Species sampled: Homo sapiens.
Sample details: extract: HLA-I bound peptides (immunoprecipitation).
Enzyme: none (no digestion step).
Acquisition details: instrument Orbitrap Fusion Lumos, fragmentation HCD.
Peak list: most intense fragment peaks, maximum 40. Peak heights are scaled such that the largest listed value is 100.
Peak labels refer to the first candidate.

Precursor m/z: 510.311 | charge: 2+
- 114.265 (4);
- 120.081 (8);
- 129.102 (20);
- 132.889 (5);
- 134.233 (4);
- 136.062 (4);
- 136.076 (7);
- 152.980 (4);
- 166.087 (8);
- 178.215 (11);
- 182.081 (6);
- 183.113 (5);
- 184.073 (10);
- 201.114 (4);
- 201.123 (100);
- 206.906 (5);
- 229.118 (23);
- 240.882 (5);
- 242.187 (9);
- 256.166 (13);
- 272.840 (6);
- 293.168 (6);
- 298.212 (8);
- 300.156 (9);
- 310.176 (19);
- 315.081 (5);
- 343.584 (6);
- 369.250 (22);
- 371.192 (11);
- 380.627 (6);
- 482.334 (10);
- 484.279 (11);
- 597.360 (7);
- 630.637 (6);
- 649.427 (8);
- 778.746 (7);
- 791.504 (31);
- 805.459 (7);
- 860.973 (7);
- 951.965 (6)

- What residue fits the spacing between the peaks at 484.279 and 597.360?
  Delta = 113.081; match: leucine or isoleucine (L/I) (residue mass 113.084).

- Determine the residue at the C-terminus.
  Tyrosine, symbol Y.

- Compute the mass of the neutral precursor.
  1018.607 Da; that is (m/z − 1.00728) times 2.

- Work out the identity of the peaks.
  y1 at 182.081, y2 at 310.176, y5 at 649.427, y7 at 791.504, b2 at 229.118, b3 at 300.156, b4 at 371.192, b5 at 484.279, b6 at 597.360, a2 at 201.123, int(IK) at 242.187, int(IAA) at 256.166, int(ALL) at 298.212, int(IAAL) at 369.250, imm. Y at 136.076

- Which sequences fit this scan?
  1) DIAALLIKY	0.99

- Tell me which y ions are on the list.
  y1, y2, y5 and y7.

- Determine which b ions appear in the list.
  b2, b3, b4, b5 and b6.

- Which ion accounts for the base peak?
  The identity of the m/z 201.123 peak is a2: the first 2 residues (DI), charge 1+, minus CO.

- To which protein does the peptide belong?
  Poly [ADP-ribose] polymerase tankyrase-1 (TNKS, O95271), residues 884 to 892.